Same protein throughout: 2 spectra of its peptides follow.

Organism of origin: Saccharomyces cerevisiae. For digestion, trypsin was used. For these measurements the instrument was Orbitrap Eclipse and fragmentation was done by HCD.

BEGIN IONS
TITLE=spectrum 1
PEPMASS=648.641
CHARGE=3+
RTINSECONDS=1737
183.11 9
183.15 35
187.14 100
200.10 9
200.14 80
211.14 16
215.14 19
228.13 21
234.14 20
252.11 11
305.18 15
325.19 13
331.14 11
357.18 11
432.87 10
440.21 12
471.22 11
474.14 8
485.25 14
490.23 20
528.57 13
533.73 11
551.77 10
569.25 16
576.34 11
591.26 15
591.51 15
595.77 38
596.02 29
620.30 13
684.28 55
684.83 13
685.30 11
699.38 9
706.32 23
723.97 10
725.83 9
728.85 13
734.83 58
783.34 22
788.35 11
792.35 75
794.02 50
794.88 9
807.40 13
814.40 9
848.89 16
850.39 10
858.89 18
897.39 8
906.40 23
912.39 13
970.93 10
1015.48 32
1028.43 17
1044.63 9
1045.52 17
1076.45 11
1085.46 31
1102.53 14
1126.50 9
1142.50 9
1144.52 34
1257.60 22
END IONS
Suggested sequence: NIEMAQLESNDTINHSK (confidence 99%)
Assigned peaks: 200.14 -> a(2) | 1144.52 -> y(10) | 1015.48 -> y(9) | 1257.60 -> y(11) | 228.13 -> b(2) | 234.14 -> y(2) | 858.89 -> y(15)++ | 485.25 -> y(4) | 728.85 -> y(13)++ | 620.30 -> y(11)-H2O++ | 357.18 -> b(3) | 331.14 -> internal MAQ | 1126.50 -> y(10)-H2O | 699.38 -> y(6) | 814.40 -> y(7)

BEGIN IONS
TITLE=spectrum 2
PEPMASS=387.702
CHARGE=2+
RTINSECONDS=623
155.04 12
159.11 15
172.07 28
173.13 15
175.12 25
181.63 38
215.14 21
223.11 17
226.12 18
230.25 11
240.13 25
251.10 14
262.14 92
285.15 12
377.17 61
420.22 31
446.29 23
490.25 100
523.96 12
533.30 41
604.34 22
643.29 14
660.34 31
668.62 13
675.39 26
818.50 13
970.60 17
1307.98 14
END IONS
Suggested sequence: NGIIDDK (confidence 95%)
Assigned peaks: 490.25 -> y(4) | 262.14 -> y(2) | 377.17 -> y(3) | 172.07 -> b(2) | 285.15 -> b(3) | 155.04 -> b(2)-NH3

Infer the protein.
Vacuolar protein sorting-associated protein 38 (VPS38, Q05919).

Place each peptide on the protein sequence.
NGIIDDK (104-110), NIEMAQLESNDTINHSK (246-262).

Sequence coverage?
Covered residues: 24/439 (5%).